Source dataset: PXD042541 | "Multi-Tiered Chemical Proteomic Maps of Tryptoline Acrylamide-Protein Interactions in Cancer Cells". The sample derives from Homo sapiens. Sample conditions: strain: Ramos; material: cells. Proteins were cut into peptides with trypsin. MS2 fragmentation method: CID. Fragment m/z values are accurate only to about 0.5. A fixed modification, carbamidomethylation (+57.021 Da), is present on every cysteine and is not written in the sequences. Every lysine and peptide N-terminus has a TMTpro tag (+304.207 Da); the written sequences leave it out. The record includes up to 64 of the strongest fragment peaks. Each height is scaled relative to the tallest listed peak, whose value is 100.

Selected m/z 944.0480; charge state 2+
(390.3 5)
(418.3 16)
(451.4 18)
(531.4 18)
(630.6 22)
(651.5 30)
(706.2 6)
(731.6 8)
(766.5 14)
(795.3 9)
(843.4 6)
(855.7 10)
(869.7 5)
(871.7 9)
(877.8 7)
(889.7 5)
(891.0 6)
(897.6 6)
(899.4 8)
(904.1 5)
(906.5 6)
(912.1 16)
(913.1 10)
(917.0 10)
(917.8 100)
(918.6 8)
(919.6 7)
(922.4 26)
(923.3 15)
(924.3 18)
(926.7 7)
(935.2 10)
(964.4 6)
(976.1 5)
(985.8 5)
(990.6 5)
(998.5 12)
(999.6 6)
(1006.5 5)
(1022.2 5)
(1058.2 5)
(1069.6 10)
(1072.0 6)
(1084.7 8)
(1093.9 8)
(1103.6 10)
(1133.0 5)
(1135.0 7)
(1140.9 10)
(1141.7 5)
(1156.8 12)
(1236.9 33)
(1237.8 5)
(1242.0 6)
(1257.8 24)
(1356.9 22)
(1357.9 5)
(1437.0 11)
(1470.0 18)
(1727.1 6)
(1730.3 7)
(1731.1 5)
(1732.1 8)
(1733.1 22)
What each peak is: y1 (451.4) | y3 (651.5) | y4 (766.5) | y5 (897.6) | y6 (998.5) | y7 (1069.6) | y8 (1156.8) | y9 (1257.8) | y10 (1356.9) | y11 (1470.0) | b1 (418.3) | b2 (531.4) | b3 (630.6) | b4 (731.6) | b6 (889.7) | b7 (990.6) | b9 (1236.9) | b11 (1437.0) | b6-H2O (871.7) | b8-H2O (1103.6) | a1 (390.3) | prec-H2O²⁺ (935.2) | y6 13C (999.6) | b9 13C (1237.8) | y10 13C (1357.9)
Assignment: LIVTSATMDAEK (secure)
Modifications: only the fixed ones
Theoretical neutral mass: 1886.0680 Da
Precursor error: +7.1 ppm
Explained intensity: 44%
Bonds covered: 10 of 11
From protein: Pre-mRNA-splicing factor ATP-dependent RNA helicase PRP16 (DHX38, Q92620)
Residues: 680-691
Observed mass: 1886.081 Da
Order not fixed by the main ion series: A10-E11